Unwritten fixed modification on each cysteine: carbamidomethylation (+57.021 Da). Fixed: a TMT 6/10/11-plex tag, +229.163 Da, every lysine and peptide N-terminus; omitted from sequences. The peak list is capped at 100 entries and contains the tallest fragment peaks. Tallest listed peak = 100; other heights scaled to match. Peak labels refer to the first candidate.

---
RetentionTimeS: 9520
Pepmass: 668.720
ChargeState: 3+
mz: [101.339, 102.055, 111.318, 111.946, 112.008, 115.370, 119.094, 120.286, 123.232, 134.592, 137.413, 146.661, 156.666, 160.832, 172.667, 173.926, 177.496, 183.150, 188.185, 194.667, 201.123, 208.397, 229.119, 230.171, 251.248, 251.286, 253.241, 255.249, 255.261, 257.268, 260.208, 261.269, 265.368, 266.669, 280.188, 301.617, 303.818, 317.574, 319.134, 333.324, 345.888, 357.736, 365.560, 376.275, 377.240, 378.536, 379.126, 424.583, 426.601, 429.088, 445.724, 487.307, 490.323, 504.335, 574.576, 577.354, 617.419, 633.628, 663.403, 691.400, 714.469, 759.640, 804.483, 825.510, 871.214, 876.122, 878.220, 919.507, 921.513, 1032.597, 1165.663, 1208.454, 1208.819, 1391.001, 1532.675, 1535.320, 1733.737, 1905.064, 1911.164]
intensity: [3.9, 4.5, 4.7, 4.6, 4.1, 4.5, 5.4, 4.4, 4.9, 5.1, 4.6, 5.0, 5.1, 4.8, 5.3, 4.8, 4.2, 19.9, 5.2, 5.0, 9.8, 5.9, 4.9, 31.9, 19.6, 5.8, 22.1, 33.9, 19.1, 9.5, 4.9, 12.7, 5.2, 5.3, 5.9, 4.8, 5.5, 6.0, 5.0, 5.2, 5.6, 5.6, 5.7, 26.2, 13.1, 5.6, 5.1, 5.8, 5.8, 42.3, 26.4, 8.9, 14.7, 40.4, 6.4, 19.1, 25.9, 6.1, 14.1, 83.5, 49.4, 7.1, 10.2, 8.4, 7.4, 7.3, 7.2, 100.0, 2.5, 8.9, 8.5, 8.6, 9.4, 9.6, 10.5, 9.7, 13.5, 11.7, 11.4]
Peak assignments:
y1+ +K	376.275
y2+ +Q	504.335
y3+ +L	617.419
y4+ +P	714.469
y4++	357.736
b1+ +F	377.240
b2+ +L	490.323
b3+ +S	577.354
b4+ +N	691.400
b5+ +I	804.483
b6+ +D	919.507
b7+ +L	1032.597
y2-NH3+	487.307
y5-H2O+	825.510
a4+	663.403
internal-LS	201.123
internal-ID	229.119
E immonium	102.055
intact tag	230.171
Best hit: FLSNIDLEEPLQK
Confidence in the match: 0.99
Intensity explained: 48%; Bond coverage: 11 of 12; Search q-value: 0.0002; Neutral mass: 2003.138 Da; Residues the ladder does not order: none

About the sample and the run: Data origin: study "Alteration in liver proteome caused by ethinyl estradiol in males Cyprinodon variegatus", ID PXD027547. Sample source (organism): Cyprinodon variegatus. Recorded for this sample: run type: fraction series; material: liver; sex: male; TMT mix: 5 ethinyl estradiol 100 ng/L pools and 5 solvent control (DMSO) pools; time: 7 days exposure. Peptides were generated by digestion with trypsin. The mass spectrometer was LTQ Orbitrap Elite.